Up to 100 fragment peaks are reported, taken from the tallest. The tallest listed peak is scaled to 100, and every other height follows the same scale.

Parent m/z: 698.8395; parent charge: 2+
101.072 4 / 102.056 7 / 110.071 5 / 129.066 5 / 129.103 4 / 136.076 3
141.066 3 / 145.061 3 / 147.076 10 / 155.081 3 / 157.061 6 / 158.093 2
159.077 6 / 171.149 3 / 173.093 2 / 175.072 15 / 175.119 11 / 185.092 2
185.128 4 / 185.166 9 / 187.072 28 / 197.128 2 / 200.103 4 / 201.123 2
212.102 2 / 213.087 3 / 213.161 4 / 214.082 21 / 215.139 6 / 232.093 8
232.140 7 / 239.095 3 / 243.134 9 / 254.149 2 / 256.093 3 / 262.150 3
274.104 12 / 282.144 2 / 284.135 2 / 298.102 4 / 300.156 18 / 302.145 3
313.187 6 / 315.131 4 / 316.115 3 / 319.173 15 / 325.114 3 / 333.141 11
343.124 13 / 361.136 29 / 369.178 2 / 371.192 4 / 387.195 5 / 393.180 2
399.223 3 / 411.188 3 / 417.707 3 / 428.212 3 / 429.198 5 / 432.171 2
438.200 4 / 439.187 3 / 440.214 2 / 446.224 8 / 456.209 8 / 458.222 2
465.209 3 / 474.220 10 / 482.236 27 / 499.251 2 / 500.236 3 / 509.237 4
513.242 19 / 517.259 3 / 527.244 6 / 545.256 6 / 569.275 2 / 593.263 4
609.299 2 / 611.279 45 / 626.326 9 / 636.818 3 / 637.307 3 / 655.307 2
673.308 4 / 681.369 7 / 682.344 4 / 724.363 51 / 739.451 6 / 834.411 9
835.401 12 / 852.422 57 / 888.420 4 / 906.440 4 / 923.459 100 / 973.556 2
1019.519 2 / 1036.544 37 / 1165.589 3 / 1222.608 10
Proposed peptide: SSGELAQIEYSGR, probability 99%
Chemical formula: C58H93N17O23
Monoisotopic mass: 1395.6630 Da
Explained intensity: 79%
Cleavages seen: 11 of 12
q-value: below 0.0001
Residues whose order the peaks leave open: none
Fragment matches: [(175.119, "y(1)"), (232.140, "y(2)"), (319.173, "y(3)"), (482.236, "y(4)"), (611.279, "y(5)"), (724.363, "y(6)"), (852.422, "y(7)"), (923.459, "y(8)"), (1036.544, "y(9)"), (1165.589, "y(10)"), (1222.608, "y(11)"), (175.072, "b(2)"), (232.093, "b(3)"), (361.136, "b(4)"), (474.220, "b(5)"), (545.256, "b(6)"), (158.093, "y(1)-NH3"), (302.145, "y(3)-NH3"), (465.209, "y(4)-NH3"), (593.263, "y(5)-H2O"), (834.411, "y(7)-H2O"), (835.401, "y(7)-NH3"), (417.707, "y(7)-H2O^2"), (906.440, "y(8)-NH3"), (1019.519, "y(9)-NH3"), (157.061, "b(2)-H2O"), (214.082, "b(3)-H2O"), (343.124, "b(4)-H2O"), (456.209, "b(5)-H2O"), (527.244, "b(6)-H2O"), (655.307, "b(7)-H2O"), (147.076, "a(2)"), (333.141, "a(4)"), (446.224, "a(5)"), (517.259, "a(6)"), (145.061, "internal-SG"), (159.077, "internal-GE-CO"), (185.128, "internal-LA"), (187.072, "internal-GE"), (200.103, "internal-AQ"), (215.139, "internal-EL-CO"), (243.134, "internal-EL"), (256.093, "internal-SGE-H2O"), (274.104, "internal-SGE"), (282.144, "internal-GEL-H2O"), (300.156, "internal-GEL"), (313.187, "internal-LAQ"), (371.192, "internal-QIE"), (101.072, "Q immonium"), (102.056, "E immonium"), (136.076, "Y immonium")]

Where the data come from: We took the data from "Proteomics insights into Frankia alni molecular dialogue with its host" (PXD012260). The sample derives from Frankia alni ACN14a. Experimental condition: strain: ACN14a. Enzyme: trypsin. Mass spectrometer: Q Exactive.